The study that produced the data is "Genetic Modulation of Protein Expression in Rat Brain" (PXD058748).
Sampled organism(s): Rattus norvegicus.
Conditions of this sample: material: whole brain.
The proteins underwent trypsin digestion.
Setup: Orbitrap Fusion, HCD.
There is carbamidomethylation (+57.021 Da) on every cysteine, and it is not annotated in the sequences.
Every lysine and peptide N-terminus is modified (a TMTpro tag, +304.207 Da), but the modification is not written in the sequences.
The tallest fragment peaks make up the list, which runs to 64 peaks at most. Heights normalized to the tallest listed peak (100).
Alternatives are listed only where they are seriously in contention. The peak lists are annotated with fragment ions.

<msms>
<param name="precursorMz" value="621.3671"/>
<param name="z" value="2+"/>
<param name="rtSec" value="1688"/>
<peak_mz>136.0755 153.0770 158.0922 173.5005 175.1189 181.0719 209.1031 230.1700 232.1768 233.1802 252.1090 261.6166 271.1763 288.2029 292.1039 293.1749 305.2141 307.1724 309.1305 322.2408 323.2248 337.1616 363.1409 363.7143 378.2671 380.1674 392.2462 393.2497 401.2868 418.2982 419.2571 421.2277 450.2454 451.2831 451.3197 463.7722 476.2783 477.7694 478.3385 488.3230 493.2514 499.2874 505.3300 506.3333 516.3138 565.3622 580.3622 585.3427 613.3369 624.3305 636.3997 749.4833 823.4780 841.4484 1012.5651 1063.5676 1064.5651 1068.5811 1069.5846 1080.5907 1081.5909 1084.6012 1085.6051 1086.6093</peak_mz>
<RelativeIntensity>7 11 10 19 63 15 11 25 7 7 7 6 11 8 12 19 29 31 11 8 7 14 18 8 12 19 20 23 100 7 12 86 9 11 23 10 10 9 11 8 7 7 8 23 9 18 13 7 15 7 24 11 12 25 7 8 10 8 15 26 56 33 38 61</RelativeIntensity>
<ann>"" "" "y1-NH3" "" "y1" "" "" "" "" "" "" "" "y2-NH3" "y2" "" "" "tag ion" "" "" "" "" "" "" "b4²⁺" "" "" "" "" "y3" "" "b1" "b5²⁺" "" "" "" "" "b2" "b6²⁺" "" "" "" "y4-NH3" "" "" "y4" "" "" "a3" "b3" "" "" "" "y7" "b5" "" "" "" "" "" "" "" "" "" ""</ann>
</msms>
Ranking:
1. NGHIDIIR, high
Modifications: only the fixed ones
Molecular formula: C48[13C]7H93N15[15N]2O15
Theoretical neutral mass: 1240.7213 Da
Mass error: -1.3 ppm
Explained intensity: 36%
Cleavages seen: 7 of 7